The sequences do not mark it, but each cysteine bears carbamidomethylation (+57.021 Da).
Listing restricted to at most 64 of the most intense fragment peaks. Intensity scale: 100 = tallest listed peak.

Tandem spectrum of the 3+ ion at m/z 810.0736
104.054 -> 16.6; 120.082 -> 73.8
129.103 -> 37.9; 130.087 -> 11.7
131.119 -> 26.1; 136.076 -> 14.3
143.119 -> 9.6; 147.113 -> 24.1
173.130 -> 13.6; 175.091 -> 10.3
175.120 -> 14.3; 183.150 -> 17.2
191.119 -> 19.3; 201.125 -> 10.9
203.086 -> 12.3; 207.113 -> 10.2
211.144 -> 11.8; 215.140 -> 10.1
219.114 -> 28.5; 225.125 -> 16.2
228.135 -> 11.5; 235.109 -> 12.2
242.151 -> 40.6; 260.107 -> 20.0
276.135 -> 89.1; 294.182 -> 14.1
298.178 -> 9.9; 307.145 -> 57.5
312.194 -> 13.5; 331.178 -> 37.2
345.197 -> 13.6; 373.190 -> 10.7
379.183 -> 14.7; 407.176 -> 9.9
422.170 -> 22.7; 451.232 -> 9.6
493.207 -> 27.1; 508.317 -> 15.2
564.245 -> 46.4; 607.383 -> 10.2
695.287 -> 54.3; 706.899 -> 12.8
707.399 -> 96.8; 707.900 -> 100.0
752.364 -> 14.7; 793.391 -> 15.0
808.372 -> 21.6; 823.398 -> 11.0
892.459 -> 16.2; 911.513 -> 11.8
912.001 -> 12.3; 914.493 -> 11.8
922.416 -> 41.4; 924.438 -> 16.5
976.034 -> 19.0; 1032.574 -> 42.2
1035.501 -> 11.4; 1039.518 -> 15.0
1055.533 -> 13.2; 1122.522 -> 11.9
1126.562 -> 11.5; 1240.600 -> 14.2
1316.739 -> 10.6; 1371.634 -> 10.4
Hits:
* FAGMPITLTVSTSSLNLMAADCK [firm]
PTMs: only the fixed ones
Formula: C104H174N26O34S3
Mass error: +5.8 ppm
From protein: SHC-transforming protein 1 (SHC1, P29353)
Organism: Homo sapiens
Precursor neutral mass: 2427.199 Da
Annotated peaks:
104.054 -> 16.6 <immonium M>; 120.082 -> 73.8 <immonium F>
129.103 -> 37.9 <y1-H2O>; 130.087 -> 11.7 <y1-NH3>
131.119 -> 26.1 <unknown>; 136.076 -> 14.3 <unknown>
143.119 -> 9.6 <unknown>; 147.113 -> 24.1 <y1>
173.130 -> 13.6 <unknown>; 175.091 -> 10.3 <unknown>
175.120 -> 14.3 <unknown>; 183.150 -> 17.2 <unknown>
191.119 -> 19.3 <a2>; 201.125 -> 10.9 <unknown>
203.086 -> 12.3 <unknown>; 207.113 -> 10.2 <unknown>
211.144 -> 11.8 <unknown>; 215.140 -> 10.1 <unknown>
219.114 -> 28.5 <b2>; 225.125 -> 16.2 <unknown>
228.135 -> 11.5 <unknown>; 235.109 -> 12.2 <unknown>
242.151 -> 40.6 <unknown>; 260.107 -> 20.0 <AGM internal>
276.135 -> 89.1 <b3>; 294.182 -> 14.1 <PIT-H2O internal>
298.178 -> 9.9 <unknown>; 307.145 -> 57.5 <y2>
312.194 -> 13.5 <PIT internal>; 331.178 -> 37.2 <unknown>
345.197 -> 13.6 <unknown>; 373.190 -> 10.7 <unknown>
379.183 -> 14.7 <a4>; 407.176 -> 9.9 <b4>
422.170 -> 22.7 <y3>; 451.232 -> 9.6 <unknown>
493.207 -> 27.1 <y4>; 508.317 -> 15.2 <unknown>
564.245 -> 46.4 <y5>; 607.383 -> 10.2 <unknown>
695.287 -> 54.3 <y6>; 706.899 -> 12.8 <unknown>
707.399 -> 96.8 <unknown>; 707.900 -> 100.0 <unknown>
752.364 -> 14.7 <unknown>; 793.391 -> 15.0 <unknown>
808.372 -> 21.6 <y7>; 823.398 -> 11.0 <unknown>
892.459 -> 16.2 <unknown>; 911.513 -> 11.8 <unknown>
912.001 -> 12.3 <unknown>; 914.493 -> 11.8 <unknown>
922.416 -> 41.4 <y8>; 924.438 -> 16.5 <unknown>
976.034 -> 19.0 <unknown>; 1032.574 -> 42.2 <unknown>
1035.501 -> 11.4 <y9>; 1039.518 -> 15.0 <unknown>
1055.533 -> 13.2 <unknown>; 1122.522 -> 11.9 <unknown>
1126.562 -> 11.5 <unknown>; 1240.600 -> 14.2 <unknown>
1316.739 -> 10.6 <unknown>; 1371.634 -> 10.4 <unknown>

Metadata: The specimen is from Homo sapiens. The sample: material: cell line; strain: OVCA433. The enzyme used for digestion was trypsin. These are HCD spectra.